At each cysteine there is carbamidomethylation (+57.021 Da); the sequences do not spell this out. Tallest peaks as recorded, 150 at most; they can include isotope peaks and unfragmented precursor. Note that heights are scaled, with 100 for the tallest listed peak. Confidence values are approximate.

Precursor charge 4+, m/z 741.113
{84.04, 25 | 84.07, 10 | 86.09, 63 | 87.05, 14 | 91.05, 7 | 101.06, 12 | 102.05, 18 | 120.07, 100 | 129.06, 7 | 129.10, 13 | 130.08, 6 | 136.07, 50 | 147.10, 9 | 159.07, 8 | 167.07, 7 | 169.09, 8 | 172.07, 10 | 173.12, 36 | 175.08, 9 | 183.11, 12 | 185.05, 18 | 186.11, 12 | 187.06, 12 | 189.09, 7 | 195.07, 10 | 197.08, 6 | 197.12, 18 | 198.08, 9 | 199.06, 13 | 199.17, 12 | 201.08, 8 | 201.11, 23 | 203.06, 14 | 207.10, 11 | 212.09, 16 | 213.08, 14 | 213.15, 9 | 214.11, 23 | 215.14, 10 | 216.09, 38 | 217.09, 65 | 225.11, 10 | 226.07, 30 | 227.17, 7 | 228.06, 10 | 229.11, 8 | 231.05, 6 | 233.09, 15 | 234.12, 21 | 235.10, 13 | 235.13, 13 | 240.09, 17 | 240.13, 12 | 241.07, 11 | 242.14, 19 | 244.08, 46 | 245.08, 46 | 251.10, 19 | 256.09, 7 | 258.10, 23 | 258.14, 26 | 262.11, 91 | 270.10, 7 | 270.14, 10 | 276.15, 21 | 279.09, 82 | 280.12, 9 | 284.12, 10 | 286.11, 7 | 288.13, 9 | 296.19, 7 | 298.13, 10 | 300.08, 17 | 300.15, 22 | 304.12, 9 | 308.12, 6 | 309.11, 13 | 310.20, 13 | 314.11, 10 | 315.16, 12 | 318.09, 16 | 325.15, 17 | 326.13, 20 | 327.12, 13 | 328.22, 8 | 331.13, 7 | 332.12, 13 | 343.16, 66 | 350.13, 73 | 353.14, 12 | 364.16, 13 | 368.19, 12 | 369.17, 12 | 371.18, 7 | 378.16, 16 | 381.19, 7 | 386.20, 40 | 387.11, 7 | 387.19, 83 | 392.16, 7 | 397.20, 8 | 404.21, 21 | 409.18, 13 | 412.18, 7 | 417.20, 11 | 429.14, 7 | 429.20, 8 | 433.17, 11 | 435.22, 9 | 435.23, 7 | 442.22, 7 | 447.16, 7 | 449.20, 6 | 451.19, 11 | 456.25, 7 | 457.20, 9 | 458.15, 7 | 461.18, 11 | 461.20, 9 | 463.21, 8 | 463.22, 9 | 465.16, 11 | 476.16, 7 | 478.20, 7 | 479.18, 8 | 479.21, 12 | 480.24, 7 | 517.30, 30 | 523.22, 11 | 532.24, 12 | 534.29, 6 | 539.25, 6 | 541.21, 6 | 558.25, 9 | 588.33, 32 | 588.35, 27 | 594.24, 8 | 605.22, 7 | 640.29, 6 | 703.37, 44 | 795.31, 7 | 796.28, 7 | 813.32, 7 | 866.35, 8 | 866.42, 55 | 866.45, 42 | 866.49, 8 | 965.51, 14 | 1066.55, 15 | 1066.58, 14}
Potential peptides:
1. FNFSDDSAETNVNEVLITVYDALQEK | fairly high, 90%
Modifications: none
Formula: C130H197N31O48
Calculated monoisotopic mass: 2960.3927 Da
Backbone bonds with an ion: 7 of 25
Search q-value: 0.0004
Organism: Bacillus subtilis
Observed mass: 2960.423 Da
Annotated peaks: a3 at 381.19 | y3-H2O at 386.20 | y3-NH3 at 387.19 | b3-NH3 at 392.16 | y3 at 404.21 | b4-H2O at 478.20 | b4-NH3 at 479.18 | y4 at 517.30 | y5 at 588.33 | y6 at 703.37 | b7-NH3 at 796.28 | y7 at 866.42 | y8 at 965.51 | y9 at 1066.55

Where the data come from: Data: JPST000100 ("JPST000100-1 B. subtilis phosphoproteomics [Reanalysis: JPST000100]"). The biological material was derived from Bacillus subtilis. Sample conditions: extract: phosphopeptide enrichment. Proteins were proteolysed with trypsin. Mass spectrometer: TripleTOF 5600.